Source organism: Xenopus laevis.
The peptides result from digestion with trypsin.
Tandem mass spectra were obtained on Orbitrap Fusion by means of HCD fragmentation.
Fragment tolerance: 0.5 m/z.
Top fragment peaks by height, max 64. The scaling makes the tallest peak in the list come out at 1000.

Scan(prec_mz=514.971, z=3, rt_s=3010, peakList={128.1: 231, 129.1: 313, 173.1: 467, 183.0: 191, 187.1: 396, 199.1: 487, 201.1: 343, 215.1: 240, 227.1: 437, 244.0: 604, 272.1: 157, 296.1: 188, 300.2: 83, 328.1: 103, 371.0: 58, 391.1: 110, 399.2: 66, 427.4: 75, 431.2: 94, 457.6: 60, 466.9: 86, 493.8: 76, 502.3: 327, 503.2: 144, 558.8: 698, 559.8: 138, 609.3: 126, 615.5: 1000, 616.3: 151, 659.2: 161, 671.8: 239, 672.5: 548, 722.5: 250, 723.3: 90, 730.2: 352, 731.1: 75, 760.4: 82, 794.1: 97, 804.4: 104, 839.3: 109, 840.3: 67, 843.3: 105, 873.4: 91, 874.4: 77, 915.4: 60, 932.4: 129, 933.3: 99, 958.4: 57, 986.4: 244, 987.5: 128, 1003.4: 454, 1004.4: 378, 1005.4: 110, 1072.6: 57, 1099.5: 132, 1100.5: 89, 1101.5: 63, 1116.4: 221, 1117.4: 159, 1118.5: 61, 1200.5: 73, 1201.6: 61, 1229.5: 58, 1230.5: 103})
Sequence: VTILIAQQREFPK
Probability: 99%
Other possibilities: n/a
Elemental formula: C71H119N19O19; Monoisotopic mass: 1541.8930 Da; Matched intensity: 59%; Bonds covered: 9 of 12; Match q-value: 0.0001; Protein match: acetyl-CoA carboxylase (LOC108715603, A0A1L8HZX3); Location: 1429-1441
Ions assigned:
| m/z | ion |
|---|---|
| 615.5 | y10²⁺ |
| 558.8 | y9²⁺ |
| 244.0 | y2 |
| 173.1 | a2 |
| 1003.4 | y8 |
| 227.1 | y2-NH3 |
| 201.1 | b2 |
| 502.3 | y8²⁺ |
| 129.1 | y1-H2O |
| 722.5 | y12²⁺ |
| 986.4 | y8-NH3 |
| 671.8 | y11²⁺ |
| 1116.4 | y9 |
| 183.0 | b2-H2O |
| 296.1 | b3-H2O |
| 659.2 | y5-NH3 |
| 1117.4 | y9+i |
| 1099.5 | y9-NH3 |
| 932.4 | y7 |
| 987.5 | y8-NH3+i |
| 391.1 | y3 |
| 804.4 | y6 |
| 1100.5 | y9-NH3+i |
| 466.9 | y7²⁺ |
| 427.4 | b4 |
| 399.2 | a4 |
| 915.4 | y7-NH3 |
| 457.6 | y7-H2O²⁺ |
| 1229.5 | y10 |